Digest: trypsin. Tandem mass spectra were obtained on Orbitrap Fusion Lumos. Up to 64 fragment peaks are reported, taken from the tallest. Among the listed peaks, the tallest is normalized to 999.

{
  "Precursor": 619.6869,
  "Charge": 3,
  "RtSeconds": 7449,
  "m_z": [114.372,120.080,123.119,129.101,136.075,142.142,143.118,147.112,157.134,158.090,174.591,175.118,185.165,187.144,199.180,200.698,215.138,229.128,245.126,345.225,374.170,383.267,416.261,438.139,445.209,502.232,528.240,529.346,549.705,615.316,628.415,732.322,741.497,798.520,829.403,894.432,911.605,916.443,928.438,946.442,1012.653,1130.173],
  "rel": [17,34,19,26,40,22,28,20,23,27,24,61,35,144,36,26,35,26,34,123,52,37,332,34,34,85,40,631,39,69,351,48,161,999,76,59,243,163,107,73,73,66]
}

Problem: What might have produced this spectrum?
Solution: ASTNATADLTIGLVLAVAR
Probability: 99%
Alternatives: none found

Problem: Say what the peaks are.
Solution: 798.520 (y8), 529.346 (y5), 628.415 (y6), 416.261 (y4), 911.605 (y9), 741.497 (y7), 187.144 (internal LT-CO), 345.225 (y3), 928.438 (b10-H2O), 946.442 (b10), 1012.653 (y10), 175.118 (y1), 374.170 (b4), 732.322 (b8), 528.240 (b6-H2O), 383.267 (internal IGLV), 215.138 (internal LT), 445.209 (b5), 158.090 (y1-NH3), 229.128 (y2-NH3)

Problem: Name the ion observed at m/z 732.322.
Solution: m/z 732.322 corresponds to b8, i.e. the first 8 residues (ASTNATAD), charge 1+.

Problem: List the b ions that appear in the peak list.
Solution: b4, b5, b8 and b10.